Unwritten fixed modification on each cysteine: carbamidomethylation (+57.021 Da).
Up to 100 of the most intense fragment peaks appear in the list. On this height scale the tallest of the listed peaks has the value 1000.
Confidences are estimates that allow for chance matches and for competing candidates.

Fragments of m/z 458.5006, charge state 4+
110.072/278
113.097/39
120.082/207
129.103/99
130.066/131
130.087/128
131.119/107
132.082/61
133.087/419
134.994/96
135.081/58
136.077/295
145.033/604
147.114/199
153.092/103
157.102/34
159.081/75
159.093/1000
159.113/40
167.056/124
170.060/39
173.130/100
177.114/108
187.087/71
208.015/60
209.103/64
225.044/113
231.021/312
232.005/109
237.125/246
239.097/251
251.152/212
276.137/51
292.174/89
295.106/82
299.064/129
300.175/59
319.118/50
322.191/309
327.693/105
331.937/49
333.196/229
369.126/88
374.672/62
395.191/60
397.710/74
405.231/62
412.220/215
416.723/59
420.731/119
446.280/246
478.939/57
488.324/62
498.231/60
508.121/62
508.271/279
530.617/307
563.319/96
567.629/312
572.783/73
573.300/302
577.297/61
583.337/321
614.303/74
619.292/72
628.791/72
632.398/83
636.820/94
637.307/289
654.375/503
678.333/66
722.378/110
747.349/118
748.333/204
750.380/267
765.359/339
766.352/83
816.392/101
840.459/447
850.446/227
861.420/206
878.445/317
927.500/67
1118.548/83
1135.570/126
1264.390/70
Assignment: IQERTYSLWAHLWK
Certainty: 0.99
PTMs: none
Elemental formula: C87H127N23O21
Calculated monoisotopic mass: 1829.9577 Da
Precursor error: +8.5 ppm
Bond coverage: 9 of 13
Neutral mass: 1829.973 Da
Peak identities:
imm. H: 110.072
y1-H2O: 129.103
y1-NH3: 130.087
imm. Y: 136.077
y1: 147.114
imm. W: 159.093
internal AH: 209.103
internal HL: 251.152
y4++: 292.174
internal LW: 300.175
internal AHL: 322.191
y5++: 327.693
y2: 333.196
y6-NH3++: 412.220
y6++: 420.731
y3: 446.280
internal LWAH: 508.271
y12+++: 530.617
y13+++: 573.300
y4: 583.337
y5: 654.375
y11-NH3++: 722.378
y6: 840.459
y13-H2O++: 850.446
b7-NH3: 861.420
b7: 878.445

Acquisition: The sample was sourced from Homo sapiens. The peptides come from proteins digested with trypsin. For these spectra the fragmentation method was HCD.